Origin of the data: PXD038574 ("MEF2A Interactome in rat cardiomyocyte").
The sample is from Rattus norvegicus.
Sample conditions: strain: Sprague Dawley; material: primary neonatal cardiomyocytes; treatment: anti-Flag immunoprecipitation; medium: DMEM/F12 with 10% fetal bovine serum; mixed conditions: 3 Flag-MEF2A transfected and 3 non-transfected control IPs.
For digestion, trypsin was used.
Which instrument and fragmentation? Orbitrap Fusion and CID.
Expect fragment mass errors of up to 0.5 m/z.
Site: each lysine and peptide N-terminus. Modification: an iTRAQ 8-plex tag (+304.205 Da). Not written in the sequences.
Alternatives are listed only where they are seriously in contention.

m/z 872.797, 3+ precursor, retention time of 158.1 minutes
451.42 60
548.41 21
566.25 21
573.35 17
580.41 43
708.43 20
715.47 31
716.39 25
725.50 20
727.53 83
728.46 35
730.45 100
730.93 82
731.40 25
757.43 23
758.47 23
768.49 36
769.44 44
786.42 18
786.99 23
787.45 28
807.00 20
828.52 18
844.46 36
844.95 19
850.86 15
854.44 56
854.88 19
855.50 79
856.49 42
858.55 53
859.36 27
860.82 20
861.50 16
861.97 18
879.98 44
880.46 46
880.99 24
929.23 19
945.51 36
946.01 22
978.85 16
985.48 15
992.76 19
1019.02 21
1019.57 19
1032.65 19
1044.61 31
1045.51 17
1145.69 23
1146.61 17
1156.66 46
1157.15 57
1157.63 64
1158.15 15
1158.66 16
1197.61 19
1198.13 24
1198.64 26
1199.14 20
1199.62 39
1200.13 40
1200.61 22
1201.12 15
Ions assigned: 730.45 b10 2+, 727.53 y3, 1157.63 y7, 451.42 y1, 858.55 y4, 879.98 b13 2+, 580.41 y2, 844.46 b12 2+, 945.51 b14 2+, 728.46 y3 M+1, 1044.61 y6, 859.36 y4 M+1, 758.47 b4-NH3, 786.99 b11 2+, 1145.69 b7, 1019.02 b15 2+, 1032.65 b6, 1045.51 y6 M+1, 1146.61 b7 M+1, 985.48 y14 2+
Ranking: {"NLDQEQLSQVLDAMFEK": "high, 99%"}
PTMs: only the fixed ones
Explained intensity: 38%
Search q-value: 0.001
From protein: cAMP-dependent protein kinase type II-alpha regulatory subunit (Prkar2a, P12368)
Protein positions: 139-155
Protein's organism: Rattus norvegicus
Order taken from the database: N1-D3, Q4-Q6, S8-V10